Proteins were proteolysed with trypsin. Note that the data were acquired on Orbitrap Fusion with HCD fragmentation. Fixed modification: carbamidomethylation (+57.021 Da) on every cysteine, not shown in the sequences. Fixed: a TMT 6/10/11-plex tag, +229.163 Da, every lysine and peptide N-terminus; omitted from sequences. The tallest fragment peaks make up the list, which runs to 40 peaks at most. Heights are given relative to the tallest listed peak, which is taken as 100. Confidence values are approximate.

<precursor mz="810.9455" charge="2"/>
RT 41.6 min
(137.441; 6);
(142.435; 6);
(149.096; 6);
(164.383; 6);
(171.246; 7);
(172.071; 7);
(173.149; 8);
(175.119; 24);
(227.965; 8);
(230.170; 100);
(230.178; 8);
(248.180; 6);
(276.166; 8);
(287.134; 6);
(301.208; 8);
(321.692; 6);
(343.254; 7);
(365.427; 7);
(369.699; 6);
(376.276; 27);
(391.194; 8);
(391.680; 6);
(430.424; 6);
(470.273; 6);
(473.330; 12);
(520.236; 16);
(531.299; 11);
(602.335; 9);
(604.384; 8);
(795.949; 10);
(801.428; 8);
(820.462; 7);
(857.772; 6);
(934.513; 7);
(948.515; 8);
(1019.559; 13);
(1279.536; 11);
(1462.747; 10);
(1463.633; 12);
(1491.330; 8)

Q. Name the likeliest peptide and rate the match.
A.
* ATEAAQESVEK (0.99)

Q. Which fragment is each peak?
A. 230.170 intact tag, 301.208 b1, 376.276 y1, 531.299 b3, 602.335 b4, 604.384 y3, 801.428 b6, 820.462 y5, 948.515 y6, 1019.559 y7

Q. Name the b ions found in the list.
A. b1, b3, b4 and b6.

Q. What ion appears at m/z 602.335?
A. mz=602.335; ion=b4; description=the first 4 residues (ATEA), charge 1+